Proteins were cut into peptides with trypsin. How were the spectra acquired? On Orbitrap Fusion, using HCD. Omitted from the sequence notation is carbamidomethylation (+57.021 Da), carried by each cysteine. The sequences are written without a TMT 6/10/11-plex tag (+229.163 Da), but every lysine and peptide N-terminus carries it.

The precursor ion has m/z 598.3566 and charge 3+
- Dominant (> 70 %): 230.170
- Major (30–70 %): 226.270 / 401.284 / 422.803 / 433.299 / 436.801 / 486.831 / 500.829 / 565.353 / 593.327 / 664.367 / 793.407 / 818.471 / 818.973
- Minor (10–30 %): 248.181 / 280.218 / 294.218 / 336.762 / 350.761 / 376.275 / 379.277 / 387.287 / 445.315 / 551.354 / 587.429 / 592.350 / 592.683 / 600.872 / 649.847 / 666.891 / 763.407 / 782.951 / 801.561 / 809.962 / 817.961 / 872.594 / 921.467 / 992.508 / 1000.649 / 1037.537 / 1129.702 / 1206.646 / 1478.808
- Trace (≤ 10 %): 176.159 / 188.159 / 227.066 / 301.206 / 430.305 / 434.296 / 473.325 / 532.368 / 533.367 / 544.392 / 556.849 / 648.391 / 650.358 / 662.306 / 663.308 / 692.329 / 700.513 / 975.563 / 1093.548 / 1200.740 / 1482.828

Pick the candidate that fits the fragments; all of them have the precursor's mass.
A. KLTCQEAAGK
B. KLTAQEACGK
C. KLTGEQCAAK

The peptide is KLTAQEACGK (B).

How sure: confident
What each peak is: 230.170 tag ion; 593.327 y3+; 565.353 b6++; 401.284 b3++; 433.299 y2+; 500.829 b5++; 664.367 y4+; 793.407 y5+; 436.801 b4++; 592.683 parent-NH3+++; 376.275 y1+; 350.761 b2++; 600.872 b7++; 587.429 b1+; 1129.702 b6+; 294.218 b1++; 992.508 y7+; 872.594 b4+; 1206.646 y9+; 921.467 y6+; 592.350 parent-H2O+++; 1000.649 b5+; 801.561 b3+; 1093.548 y8+; 1200.740 b7+; 700.513 b2+